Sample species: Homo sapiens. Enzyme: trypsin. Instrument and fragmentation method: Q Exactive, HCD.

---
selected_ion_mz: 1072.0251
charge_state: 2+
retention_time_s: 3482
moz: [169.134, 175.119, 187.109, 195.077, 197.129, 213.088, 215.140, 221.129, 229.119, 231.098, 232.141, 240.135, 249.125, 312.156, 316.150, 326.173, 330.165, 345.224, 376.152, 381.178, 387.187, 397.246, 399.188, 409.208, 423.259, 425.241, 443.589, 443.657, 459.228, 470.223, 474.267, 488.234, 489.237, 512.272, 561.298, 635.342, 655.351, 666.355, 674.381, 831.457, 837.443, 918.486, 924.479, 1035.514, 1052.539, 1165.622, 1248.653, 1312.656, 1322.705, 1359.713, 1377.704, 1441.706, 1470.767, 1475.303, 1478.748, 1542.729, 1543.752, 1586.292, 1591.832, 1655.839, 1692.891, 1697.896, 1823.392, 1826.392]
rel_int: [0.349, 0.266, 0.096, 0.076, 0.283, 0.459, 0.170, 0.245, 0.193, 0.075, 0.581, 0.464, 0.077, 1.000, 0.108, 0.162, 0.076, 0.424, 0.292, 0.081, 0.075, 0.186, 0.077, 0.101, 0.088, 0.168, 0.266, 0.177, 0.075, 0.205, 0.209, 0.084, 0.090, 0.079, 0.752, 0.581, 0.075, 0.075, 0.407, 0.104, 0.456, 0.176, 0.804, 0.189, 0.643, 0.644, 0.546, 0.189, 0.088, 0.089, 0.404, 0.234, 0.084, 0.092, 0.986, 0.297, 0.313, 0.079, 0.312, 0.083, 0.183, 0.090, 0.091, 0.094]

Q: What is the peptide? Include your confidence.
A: ASVETLTEM(ox)LQSYISEIGR [high, 99%]

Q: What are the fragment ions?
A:
ion	m/z
y1	175.119
int(SV)	187.109
int(TL-H2O)	197.129
int(ET-H2O)	213.088
int(TL)	215.140
int(VE)	229.119
int(ET)	231.098
y2	232.141
b3-H2O	240.135
int(VET-H2O)	312.156
int(SVE)	316.150
int(VET)	330.165
y3	345.224
b4	387.187
b5-H2O	470.223
y4	474.267
b5	488.234
y5	561.298
y6	674.381
y7	837.443
y8	924.479
y9-NH3	1035.514
y9	1052.539
y10	1165.622
y11-CH4SO	1248.653
y11	1312.656
y12-CH4SO	1377.704
y12	1441.706
y13-CH4SO	1478.748
y14-CH4SO	1591.832
y14	1655.839
y15-CH4SO	1692.891

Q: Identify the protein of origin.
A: Transcription initiation factor TFIID subunit 8 (TAF8, Q7Z7C8), residues 56 to 74.

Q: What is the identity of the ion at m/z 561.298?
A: Identity of m/z 561.298: y5 - the last 5 residues (SEIGR), charge 1+.